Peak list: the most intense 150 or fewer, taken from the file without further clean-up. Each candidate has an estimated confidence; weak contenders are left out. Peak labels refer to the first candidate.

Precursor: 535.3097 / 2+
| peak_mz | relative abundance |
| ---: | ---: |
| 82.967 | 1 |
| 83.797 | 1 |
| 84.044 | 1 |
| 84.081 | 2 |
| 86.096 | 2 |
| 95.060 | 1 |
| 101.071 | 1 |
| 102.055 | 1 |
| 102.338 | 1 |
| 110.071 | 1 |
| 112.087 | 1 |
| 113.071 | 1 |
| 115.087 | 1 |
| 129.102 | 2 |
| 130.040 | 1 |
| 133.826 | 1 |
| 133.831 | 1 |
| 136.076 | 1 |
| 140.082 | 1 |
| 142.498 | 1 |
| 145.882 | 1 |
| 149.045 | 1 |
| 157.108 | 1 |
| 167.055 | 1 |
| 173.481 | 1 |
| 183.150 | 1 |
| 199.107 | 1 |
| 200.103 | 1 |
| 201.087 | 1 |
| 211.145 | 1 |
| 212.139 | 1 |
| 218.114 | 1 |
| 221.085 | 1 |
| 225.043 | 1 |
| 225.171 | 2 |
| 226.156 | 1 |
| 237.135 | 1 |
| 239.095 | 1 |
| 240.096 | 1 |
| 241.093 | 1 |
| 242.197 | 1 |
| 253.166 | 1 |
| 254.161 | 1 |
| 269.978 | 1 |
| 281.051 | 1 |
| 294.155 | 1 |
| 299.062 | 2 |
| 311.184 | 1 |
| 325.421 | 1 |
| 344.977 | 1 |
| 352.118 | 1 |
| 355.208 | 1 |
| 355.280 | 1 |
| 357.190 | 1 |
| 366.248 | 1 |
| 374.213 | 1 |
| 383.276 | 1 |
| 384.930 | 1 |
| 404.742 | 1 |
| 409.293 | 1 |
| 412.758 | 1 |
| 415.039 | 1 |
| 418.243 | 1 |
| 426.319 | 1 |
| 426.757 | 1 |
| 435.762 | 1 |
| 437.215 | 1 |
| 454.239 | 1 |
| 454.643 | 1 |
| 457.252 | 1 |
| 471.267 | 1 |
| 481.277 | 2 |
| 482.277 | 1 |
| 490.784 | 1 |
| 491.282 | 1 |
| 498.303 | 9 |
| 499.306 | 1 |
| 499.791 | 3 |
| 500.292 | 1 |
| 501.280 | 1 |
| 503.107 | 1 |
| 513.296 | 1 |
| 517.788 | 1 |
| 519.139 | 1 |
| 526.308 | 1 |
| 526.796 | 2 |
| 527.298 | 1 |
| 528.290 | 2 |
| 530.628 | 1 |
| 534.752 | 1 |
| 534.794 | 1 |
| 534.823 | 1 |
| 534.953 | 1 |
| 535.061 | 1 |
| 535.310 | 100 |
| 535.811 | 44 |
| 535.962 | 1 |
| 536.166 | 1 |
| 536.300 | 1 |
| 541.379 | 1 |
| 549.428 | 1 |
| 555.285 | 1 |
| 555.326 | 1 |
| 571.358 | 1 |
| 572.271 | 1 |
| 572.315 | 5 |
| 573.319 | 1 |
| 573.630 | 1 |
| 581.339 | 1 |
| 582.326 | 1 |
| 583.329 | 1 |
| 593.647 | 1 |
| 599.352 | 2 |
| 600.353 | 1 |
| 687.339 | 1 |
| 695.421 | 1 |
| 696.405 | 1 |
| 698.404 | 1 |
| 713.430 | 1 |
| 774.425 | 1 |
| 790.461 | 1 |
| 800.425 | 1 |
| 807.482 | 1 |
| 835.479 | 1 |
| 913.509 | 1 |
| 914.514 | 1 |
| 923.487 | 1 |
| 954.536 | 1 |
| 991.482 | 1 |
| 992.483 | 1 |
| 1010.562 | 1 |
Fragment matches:
- y2, 218.114
- y3, 374.213
- y4, 471.267
- y5, 572.315
- y6, 687.339
- y7, 800.425
- y8, 913.509
- b3, 383.276
- b4, 498.303
- b5, 599.352
- b6, 696.405
- b7 2+, 426.757
- b8 2+, 490.784
- y2-H2O, 200.103
- y2-NH3, 201.087
- y3-NH3, 357.190
- y4-NH3, 454.239
- y5-NH3, 555.285
- b2-NH3, 253.166
- b3-NH3, 366.248
- b4-NH3, 481.277
- b5-H2O, 581.339
- b5-NH3, 582.326
- b7-NH3, 835.479
- b7-NH3 2+, 418.243
- a2, 242.197
- a3, 355.280
- a5, 571.358
- precursor-H2O 2+, 526.308
- precursor-NH3 2+, 526.796
- precursor 2+, 535.310
- int. TP, 199.107
- int. PR, 254.161
- int. TPR, 355.208
- immonium Q-NH3, 84.044
- immonium L/I, 86.096
- immonium Q, 101.071
- immonium R-NH3, 112.087
- b4-NH3 13C, 482.277
- b8 2+ 13C, 491.282
- b4 13C, 499.306
- precursor-NH3 2+ 13C, 527.298
- precursor 2+ 13C, 535.811
- y5 13C, 573.319
- b5-NH3 13C, 583.329
- b5 13C, 600.353
- y8 13C, 914.514
Top hit: RLLDTPRQA
Confidence: 0.99
Alternative assignments: none
Molecular formula: C45H80N16O14
Matched intensity: 80%
Backbone bonds with an ion: 8 of 8
Residues whose order the peaks leave open: none

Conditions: Sample: Homo sapiens. Experimental condition: run type: fraction series; strain: SK-N-MC expressing HLA-A*02:01; material: cells; health: Ewing sarcoma; treatment: interferon gamma; dose: 100 IU/mL; time: 24 h; extract: HLA class I peptides (bb7.2 immunoprecipitation); fraction: 3. Note that the peptides were measured with no protease digestion. Instrument used: Orbitrap Fusion. Fragmentation used: HCD.